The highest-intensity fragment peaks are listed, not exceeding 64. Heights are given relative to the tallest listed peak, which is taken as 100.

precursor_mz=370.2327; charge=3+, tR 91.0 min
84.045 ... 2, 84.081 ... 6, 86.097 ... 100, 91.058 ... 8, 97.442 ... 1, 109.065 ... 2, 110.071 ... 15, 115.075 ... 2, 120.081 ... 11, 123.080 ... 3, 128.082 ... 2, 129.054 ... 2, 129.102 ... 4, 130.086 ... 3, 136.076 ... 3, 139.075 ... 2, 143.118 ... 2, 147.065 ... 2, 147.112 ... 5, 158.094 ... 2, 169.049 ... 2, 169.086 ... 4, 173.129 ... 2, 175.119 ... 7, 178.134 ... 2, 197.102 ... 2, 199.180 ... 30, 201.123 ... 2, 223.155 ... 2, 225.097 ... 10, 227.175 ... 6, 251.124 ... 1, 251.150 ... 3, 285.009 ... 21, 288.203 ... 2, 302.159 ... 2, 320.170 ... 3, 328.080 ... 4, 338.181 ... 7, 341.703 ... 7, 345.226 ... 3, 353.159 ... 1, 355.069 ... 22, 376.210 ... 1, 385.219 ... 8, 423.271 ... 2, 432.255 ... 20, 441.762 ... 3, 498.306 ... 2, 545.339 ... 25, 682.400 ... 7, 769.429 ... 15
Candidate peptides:
* LLISHLSGIR (99%)
Elemental formula: C50H89N15O13; Protein: Serine beta-lactamase-like protein LACTB, mitochondrial (Lactb, Q9EP89); Protein positions: 210-219; Organism: Mus musculus; Neutral mass: 1107.676 Da
Explained peaks: [(175.119, "y1"), (288.203, "y2"), (345.226, "y3"), (432.255, "y4"), (545.339, "y5"), (682.400, "y6"), (341.703, "y6^2+"), (769.429, "y7"), (385.219, "y7^2+"), (441.762, "y8^2+"), (498.306, "y9^2+"), (227.175, "b2"), (158.094, "y1-NH3"), (376.210, "y7-H2O^2+"), (199.180, "a2"), (173.129, "internal-IS-CO"), (197.102, "internal-SH-CO"), (201.123, "internal-IS"), (223.155, "internal-HL-CO"), (225.097, "internal-SH"), (251.150, "internal-HL"), (320.170, "internal-ISH-H2O"), (338.181, "internal-ISH"), (86.097, "imm. L/I"), (110.071, "imm. H")]

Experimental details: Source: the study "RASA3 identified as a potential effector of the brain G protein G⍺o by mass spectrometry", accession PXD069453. The sample analysed here came from Mus musculus. Sample details: material: whole brain lysate immunoprecipitate; treatment: anti-Gαo IP, GTPγS; dose: 100 µM nucleotide; extract: gel plug in-gel tryptic digest. Digestion was done with trypsin. For these measurements the instrument was Q Exactive Plus and fragmentation was done by HCD.